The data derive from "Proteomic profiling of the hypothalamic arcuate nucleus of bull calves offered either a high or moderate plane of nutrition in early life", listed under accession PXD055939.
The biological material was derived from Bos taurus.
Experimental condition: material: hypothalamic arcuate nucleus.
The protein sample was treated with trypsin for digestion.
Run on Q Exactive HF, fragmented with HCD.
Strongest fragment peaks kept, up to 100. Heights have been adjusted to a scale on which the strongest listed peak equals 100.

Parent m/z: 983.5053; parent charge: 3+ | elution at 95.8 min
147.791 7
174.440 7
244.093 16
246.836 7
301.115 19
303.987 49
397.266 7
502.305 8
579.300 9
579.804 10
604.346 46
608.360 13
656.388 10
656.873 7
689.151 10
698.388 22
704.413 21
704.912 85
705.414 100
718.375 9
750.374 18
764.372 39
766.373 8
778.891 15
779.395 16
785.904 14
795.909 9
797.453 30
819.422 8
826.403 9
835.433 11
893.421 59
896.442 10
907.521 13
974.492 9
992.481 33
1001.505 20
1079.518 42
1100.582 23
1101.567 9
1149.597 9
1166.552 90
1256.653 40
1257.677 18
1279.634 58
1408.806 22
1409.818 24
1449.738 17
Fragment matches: 604.346 [y6], 764.372 [y7], 893.421 [y8], 992.481 [y9], 1079.518 [y10], 1166.552 [y11], 1279.634 [y12], 1449.738 [y14], 896.442 [y17^2], 974.492 [y19^2], 698.388 [b6], 797.453 [b7], 1001.505 [b9], 1100.582 [b10], 579.300 [b11^2], 1256.653 [b12], 750.374 [b14^2], 778.891 [b15^2], 835.433 [b16^2], 244.093 [internal NE], 301.115 [internal NEG], 579.804 [b11^2 13C], 779.395 [b15^2 13C]
Best candidate: VAERLEVGM[Oxidation]VGVNEGLISSVEC[Carbamidomethyl]PFGGVK, 0.99
Modifications: oxidation on M9 and carbamidomethylation on C22
Molecular formula: C127H210N34O42S2
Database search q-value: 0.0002
Taxon: Bos taurus